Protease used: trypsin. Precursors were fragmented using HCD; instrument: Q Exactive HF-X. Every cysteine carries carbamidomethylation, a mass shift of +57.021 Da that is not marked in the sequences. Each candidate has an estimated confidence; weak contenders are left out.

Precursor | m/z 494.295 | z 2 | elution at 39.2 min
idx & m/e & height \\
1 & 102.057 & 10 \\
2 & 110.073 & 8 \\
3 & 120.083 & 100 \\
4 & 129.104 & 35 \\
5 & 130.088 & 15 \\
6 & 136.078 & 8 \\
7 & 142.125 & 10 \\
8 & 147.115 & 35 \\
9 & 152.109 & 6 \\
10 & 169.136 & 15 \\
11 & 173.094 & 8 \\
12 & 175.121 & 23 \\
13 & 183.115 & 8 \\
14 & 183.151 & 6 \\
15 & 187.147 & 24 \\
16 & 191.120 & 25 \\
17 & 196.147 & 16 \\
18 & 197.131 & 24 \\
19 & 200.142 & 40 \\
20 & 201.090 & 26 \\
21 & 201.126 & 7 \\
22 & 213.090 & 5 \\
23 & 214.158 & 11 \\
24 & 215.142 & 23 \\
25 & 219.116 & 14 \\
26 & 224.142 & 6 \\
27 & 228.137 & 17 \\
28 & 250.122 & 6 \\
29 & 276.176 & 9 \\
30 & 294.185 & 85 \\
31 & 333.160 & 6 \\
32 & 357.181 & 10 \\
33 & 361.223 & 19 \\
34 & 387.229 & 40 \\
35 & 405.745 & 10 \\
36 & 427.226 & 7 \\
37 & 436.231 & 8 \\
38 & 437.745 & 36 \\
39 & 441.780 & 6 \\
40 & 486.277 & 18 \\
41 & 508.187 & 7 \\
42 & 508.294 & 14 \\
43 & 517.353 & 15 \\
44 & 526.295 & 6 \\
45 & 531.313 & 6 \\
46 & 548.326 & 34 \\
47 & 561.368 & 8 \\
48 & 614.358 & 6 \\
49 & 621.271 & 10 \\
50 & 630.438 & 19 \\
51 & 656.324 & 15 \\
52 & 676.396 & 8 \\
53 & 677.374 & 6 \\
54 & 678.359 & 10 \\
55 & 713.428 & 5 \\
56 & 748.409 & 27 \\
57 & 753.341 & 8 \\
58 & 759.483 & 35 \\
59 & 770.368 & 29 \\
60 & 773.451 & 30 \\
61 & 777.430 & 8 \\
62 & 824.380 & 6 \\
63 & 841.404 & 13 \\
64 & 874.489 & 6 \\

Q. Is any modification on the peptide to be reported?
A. Modifications to report: none.

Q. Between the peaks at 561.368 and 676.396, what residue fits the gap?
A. Difference 115.028, in line with aspartate (D) (residue mass 115.027).

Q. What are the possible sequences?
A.
1. LTPDTLVTK	firm, 99%

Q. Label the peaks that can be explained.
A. y1 147.115 | y5 561.368 | y6 676.396 | y7 773.451 | y7++ 387.229 | b2 215.142 | b4 427.226 | y1-H2O 129.104 | y1-NH3 130.088 | b2-H2O 197.131 | b3-H2O 294.185 | a2 187.147 | int. PDTLV 526.295
Apparently also in the isolation window: FANYGFNR, charge 2, m/z 494.74; its peaks: y1 175.121 | b2 219.116 | b3 333.160 | y5 656.324 | y6 770.368 | y7 841.404